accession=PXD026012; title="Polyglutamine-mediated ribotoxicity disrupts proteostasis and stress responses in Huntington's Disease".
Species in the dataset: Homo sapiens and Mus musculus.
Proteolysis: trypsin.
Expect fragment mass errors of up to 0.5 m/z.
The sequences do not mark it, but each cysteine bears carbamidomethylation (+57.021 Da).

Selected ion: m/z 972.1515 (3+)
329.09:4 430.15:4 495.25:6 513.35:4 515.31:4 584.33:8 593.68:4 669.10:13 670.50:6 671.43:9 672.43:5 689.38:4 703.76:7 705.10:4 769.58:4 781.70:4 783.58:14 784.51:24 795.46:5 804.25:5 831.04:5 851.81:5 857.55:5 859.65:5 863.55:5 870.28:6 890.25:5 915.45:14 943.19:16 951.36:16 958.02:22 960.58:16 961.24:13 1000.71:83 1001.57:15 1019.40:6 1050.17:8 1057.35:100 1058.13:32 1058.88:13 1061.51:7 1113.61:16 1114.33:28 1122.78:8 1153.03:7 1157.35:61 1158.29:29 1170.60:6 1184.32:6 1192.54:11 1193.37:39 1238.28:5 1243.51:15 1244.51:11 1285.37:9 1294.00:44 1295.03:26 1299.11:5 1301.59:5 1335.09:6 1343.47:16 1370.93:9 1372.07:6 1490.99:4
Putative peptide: [Carbamyl]-WVTTASLLDYDTVAGADKFGNICVVR
Chance of being right: 85%
Elemental formula: C129H200N34O41S; Precursor mass error: -0.1 ppm; Intensity explained: 51%; Cleavages seen: 12 of 25; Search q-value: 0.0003; Observed mass: 2913.433 Da; Stretches of unproven order: Y10-D11, T12-V13, A14-V25
Fragment matches: y(13)^2+ 703.76, y(15)^2+ 804.25, y(17)^2+ 943.19, y(18)^2+ 1000.71, y(19)^2+ 1057.35, y(20)^2+ 1113.61, y(21)^2+ 1157.35, y(22)^2+ 1192.54, y(23)^2+ 1243.51, y(24)^2+ 1294.00, y(25)^2+ 1343.47, b(2) 329.09, b(3) 430.15, b(6) 689.38, b(8) 915.45, b(25)^2+ 1370.93, y(4)-18 515.31, b(4)-18 513.35, b(5)-18 584.33, b(6)-18 671.43, b(7)-18 784.51, b(6)-18 iso1 672.43